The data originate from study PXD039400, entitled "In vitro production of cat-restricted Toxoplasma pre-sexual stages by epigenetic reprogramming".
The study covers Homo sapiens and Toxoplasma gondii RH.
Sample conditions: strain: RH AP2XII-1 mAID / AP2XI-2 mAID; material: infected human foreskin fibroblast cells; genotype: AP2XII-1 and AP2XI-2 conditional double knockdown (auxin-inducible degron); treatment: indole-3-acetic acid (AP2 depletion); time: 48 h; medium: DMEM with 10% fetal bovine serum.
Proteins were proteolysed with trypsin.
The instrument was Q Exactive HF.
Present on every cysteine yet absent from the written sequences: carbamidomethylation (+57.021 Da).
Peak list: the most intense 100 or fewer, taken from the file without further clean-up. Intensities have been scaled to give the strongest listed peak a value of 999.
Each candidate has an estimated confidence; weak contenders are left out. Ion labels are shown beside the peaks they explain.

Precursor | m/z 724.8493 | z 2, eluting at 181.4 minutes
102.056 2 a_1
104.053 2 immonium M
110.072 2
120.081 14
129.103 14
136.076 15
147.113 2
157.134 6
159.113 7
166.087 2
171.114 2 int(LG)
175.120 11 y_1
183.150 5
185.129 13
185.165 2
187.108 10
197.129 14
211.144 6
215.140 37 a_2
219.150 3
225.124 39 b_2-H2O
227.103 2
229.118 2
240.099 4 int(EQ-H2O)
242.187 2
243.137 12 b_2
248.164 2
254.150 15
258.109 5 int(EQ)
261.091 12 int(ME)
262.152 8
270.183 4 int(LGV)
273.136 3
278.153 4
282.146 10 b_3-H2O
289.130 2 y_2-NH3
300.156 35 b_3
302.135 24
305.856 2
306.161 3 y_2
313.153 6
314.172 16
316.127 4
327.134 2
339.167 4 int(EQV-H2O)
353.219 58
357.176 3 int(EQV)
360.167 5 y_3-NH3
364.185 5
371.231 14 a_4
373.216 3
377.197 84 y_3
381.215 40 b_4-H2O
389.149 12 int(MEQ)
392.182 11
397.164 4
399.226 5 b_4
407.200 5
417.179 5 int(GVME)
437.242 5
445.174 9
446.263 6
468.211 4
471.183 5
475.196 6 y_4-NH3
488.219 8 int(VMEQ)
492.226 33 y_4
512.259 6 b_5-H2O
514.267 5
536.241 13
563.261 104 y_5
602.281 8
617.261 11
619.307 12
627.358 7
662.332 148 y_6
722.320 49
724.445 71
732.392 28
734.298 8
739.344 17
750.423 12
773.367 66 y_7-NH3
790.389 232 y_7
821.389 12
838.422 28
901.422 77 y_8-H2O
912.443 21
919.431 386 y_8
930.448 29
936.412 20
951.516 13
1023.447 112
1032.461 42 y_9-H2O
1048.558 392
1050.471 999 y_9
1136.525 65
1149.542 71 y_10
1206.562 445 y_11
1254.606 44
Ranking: {"ELGVMEQVADAMR": "99%"}
PTMs: none | Precursor mass error: +2.8 ppm | Share of listed intensity explained: 70%